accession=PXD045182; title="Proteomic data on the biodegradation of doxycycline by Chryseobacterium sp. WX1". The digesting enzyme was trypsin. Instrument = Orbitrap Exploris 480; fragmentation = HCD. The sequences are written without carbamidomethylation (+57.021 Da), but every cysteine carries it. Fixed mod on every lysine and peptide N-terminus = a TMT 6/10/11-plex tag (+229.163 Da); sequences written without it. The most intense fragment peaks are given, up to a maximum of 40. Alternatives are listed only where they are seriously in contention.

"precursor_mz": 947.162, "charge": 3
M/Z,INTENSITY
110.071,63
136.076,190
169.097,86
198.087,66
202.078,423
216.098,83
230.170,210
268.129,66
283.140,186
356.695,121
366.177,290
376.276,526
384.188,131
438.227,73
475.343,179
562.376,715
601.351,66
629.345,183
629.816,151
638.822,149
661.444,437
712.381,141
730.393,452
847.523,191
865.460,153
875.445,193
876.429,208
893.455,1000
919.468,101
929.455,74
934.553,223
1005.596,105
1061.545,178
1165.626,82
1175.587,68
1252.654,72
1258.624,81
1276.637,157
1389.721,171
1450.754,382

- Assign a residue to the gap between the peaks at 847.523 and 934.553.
  Between the peaks lies a gap of 87.030, matching serine (S), for which the residue mass is 87.032.

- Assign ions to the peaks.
  * 376.276 = y1
* 475.343 = y2
* 562.376 = y3
* 661.444 = y4
* 847.523 = y5
* 934.553 = y6
* 1005.596 = y7
* 1165.626 = y8
* 1252.654 = y9
* 1450.754 = y11
* 629.345 = b4
* 730.393 = b5
* 893.455 = b6
* 1061.545 = b8
* 1175.587 = b9
* 1276.637 = b10
* 1389.721 = b11
* 712.381 = b5-H2O
* 875.445 = b6-H2O
* 876.429 = b6-NH3
* 1258.624 = b10-H2O
* 601.351 = a4
* 865.460 = a6
* 169.097 = internal PA
* 198.087 = internal NT-H2O
* 216.098 = internal NT
* 283.140 = internal PAN
* 384.188 = internal PANT
* 136.076 = Y immonium
* 230.170 = cleaved tag

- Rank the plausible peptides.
  GENVTYPANTLPTSCASWVSVK
ID confidence: almost certain, 99%

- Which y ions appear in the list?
  y1, y2, y3, y4, y5, y6, y7, y8, y9 and y11.

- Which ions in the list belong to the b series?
  b4, b5, b6, b8, b9, b10 and b11.

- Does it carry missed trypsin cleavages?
  No site was missed.